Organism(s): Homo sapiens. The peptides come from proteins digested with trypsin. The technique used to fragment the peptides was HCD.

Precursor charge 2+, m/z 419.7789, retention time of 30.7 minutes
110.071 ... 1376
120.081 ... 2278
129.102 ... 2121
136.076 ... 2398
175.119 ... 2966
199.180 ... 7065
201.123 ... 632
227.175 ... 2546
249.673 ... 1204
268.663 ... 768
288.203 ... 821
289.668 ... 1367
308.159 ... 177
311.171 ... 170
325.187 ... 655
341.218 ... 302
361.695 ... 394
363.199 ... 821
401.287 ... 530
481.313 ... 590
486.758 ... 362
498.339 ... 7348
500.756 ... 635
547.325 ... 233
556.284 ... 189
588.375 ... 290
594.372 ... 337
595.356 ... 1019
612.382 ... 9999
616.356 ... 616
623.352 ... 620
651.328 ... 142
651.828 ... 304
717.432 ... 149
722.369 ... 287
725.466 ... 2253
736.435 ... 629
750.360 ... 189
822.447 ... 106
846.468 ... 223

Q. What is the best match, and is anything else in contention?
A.
* LLNPLIR, 0.99

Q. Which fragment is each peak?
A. y(1) at 175.12; a(2) at 199.18; b(2) at 227.18; y(4)²⁺ at 249.67; y(2) at 288.20; internal LNP at 325.19; b(3) at 341.22; y(3) at 401.29; y(4)-NH3 at 481.31; y(4) at 498.34; y(5)-NH3 at 595.36; y(5) at 612.38; y(6) at 725.47

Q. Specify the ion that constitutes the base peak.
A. The peak at m/z 612.382 belongs to y(5), i.e. the last 5 residues (NPLIR), charge 1+.

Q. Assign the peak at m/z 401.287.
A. m/z 401.287 corresponds to y(3), i.e. the last 3 residues (LIR), charge 1+.

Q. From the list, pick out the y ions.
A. y1, y2, y3, y4, y5 and y6.